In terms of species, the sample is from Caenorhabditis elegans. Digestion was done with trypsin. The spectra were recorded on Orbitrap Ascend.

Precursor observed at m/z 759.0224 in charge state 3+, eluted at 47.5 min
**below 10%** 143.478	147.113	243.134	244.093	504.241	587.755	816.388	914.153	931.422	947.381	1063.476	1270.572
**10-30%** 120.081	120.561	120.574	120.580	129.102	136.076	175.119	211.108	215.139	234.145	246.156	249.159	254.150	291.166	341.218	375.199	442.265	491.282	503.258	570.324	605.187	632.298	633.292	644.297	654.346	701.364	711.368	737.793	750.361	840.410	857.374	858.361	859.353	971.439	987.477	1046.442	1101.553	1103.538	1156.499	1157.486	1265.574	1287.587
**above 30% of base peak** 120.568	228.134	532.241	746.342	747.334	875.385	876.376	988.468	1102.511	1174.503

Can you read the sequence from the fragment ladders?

The precursor has m/z 759.0224 and charge 3+, which gives a neutral mass of 2274.045 Da.

Starting from water plus a proton (19.018), the y series reads from the C-terminus:
y1 175.119: +156.101 = R
y2 246.156: +71.037 = A
y3 375.199: +129.043 = E
y4 503.258: +128.059 = Q
y5 632.298: +129.040 = E
y6 746.342: +114.044 = N
y7 875.385: +129.043 = E
y8 988.468: +113.083 = L/I
y9 1101.553: +113.085 = L/I
What is left from the last y ion to MH+: 1173.50 = a stretch that the mass alone does not identify

Here is the b series, read from the N-terminus and starting from a proton (1.007):
b2 228.134: +227.127 = perhaps A + R, or L/I + N, or Q + V (order unknown)
b3 341.218: +113.084 = L/I
b4 442.265: +101.047 = T
b5 570.324: +128.059 = Q
b6 701.364: +131.040 = M
b7 816.388: +115.024 = D
b8 931.422: +115.034 = D
b9 1046.442: +115.020 = D
b10 1174.503: +128.061 = Q
b11 1287.587: +113.084 = L/I

So far the sequence reads [227.127]LTQMDDDQLLENEQEAR, with masses in place of the unread parts. Leu and Ile weigh the same, so both are written L.

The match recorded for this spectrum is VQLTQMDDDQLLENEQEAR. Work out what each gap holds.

VQ accounts for the 227.127 gap (calc. 227.127).
Calculated mass 2274.043 Da; observed 2274.045 Da.

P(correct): 99%
Annotation: 175.119 = y1 | 211.108 = b2-17 | 215.139 = internal LT | 228.134 = b2 | 243.134 = internal LE | 244.093 = internal DQ | 246.156 = y2 | 341.218 = b3 | 375.199 = y3 | 442.265 = b4 | 503.258 = y4 | 570.324 = b5 | 632.298 = y5 | 701.364 = b6 | 746.342 = y6 | 816.388 = b7 | 857.374 = y7-18 | 858.361 = y7-17 | 875.385 = y7 | 931.422 = b8 | 971.439 = y8-17 | 988.468 = y8 | 1046.442 = b9 | 1101.553 = y9 | 1156.499 = b10-18 | 1157.486 = b10-17 | 1174.503 = b10 | 1270.572 = b11-17 | 1287.587 = b11